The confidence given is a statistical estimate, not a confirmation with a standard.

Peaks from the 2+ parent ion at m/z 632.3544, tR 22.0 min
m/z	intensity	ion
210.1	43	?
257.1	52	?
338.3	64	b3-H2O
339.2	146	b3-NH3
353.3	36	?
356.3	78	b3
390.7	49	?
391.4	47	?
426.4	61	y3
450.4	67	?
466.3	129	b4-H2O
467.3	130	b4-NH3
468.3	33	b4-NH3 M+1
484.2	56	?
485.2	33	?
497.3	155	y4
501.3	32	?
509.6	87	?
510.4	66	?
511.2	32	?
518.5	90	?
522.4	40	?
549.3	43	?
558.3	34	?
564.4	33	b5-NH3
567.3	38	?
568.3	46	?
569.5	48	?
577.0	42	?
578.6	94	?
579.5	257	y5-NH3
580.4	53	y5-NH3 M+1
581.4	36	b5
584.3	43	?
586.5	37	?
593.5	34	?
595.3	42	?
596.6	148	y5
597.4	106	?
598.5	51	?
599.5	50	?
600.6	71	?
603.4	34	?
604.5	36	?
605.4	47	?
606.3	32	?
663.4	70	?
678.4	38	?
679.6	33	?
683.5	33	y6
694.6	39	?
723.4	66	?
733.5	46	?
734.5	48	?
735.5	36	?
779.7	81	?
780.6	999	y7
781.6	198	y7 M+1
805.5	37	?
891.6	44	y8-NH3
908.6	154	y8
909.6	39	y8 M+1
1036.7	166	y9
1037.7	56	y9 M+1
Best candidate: QVQQPSVAQLR[+10.0083]
Estimated confidence: 0.99
Modifications: a heavy SILAC label on R11
Precursor error: -2.2 ppm
Share of listed intensity explained: 58%
Bond coverage: 7 of 10
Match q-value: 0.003
Protein match: Pre-mRNA-splicing regulator WTAP (Wtap, Q9ER69)
Protein positions: 99-109
Observed mass: 1262.694 Da

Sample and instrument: The sample was prepared from Mus musculus. Conditions of this sample: material: embryonic stem cells; silac mix: empty vector IP (light) vs Tet1 FLAG IP (heavy). The protease used was trypsin. MS instrument: LTQ Orbitrap Velos | fragmentation: CID. The fragment scans are low resolution (about ±0.5 m/z).